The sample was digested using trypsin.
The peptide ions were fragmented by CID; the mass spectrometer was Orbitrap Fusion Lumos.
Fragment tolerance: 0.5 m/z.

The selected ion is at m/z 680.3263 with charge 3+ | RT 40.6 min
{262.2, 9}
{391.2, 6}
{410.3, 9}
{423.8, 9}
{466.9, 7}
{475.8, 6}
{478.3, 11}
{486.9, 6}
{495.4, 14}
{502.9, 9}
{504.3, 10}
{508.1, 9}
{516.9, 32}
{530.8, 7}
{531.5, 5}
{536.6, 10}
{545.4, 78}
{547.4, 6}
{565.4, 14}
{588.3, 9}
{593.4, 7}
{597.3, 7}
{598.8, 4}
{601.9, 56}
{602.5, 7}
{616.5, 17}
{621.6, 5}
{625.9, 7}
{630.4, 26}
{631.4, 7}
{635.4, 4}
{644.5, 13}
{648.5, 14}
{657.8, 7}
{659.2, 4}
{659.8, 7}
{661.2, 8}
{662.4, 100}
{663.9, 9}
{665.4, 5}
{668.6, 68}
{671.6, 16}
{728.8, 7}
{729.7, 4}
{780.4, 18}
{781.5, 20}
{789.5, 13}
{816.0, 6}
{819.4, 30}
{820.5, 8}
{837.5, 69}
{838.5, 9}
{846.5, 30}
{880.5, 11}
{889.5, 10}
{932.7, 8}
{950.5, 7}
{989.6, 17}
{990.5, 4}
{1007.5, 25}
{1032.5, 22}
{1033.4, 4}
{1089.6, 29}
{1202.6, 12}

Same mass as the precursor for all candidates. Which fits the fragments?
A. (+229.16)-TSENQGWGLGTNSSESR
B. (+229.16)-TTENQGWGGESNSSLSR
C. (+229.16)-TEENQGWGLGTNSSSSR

A: (+229.16)-TSENQGWGLGTNSSESR.

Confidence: secure
Peak assignments: 262.2: y2; 391.2: y3; 410.3: y8-H2O^2; 423.8: b6^2; 466.9: y9-H2O^2; 475.8: y9^2; 478.3: y4; 495.4: y10-H2O^2; 504.3: y10^2; 516.9: b7^2; 536.6: b8-H2O^2; 545.4: b8^2; 547.4: b3; 565.4: y5; 588.3: y11-H2O^2; 597.3: y11^2; 601.9: b9^2; 625.9: y12^2; 630.4: b10^2; 780.4: y7; 781.5: b13^2; 789.5: b5; 816.0: b14-H2O^2; 837.5: y8; 838.5: y8 iso1; 846.5: b6; 880.5: b15-H2O^2; 889.5: b15^2; 950.5: y9; 989.6: y10-H2O; 1007.5: y10; 1032.5: b7; 1033.4: b7 iso1; 1089.6: b8; 1202.6: b9